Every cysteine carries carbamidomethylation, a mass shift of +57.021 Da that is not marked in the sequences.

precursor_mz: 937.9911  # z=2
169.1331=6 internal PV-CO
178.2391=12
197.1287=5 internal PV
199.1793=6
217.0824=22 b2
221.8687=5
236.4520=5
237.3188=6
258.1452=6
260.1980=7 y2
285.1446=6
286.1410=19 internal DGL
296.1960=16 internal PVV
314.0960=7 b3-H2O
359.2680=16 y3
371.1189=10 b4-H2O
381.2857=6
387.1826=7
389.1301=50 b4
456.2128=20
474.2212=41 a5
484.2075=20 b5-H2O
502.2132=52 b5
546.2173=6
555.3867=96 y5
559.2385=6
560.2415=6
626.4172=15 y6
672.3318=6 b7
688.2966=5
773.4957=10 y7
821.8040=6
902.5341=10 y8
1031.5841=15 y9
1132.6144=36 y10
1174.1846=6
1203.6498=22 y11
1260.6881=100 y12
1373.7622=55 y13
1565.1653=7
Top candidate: DTDGLIGATEEFAPVVLK
Assignment confidence: secure
Formula: C84H135N19O29
Precursor mass error: +0.2 ppm
Share of listed intensity explained: 84%
Backbone bonds with an ion: 13 of 17
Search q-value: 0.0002

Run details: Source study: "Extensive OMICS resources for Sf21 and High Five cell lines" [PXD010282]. The study covers Spodoptera frugiperda and Trichoplusia ni. The sample: strain: High Five; material: cells; extract: tryptic peptides, high pH reversed-phase prefractionated; method: MaxQuant Andromeda peak list, HCD FTMS. The digesting enzyme was trypsin. The software merged each recognised isotope cluster into one peak at charge 1.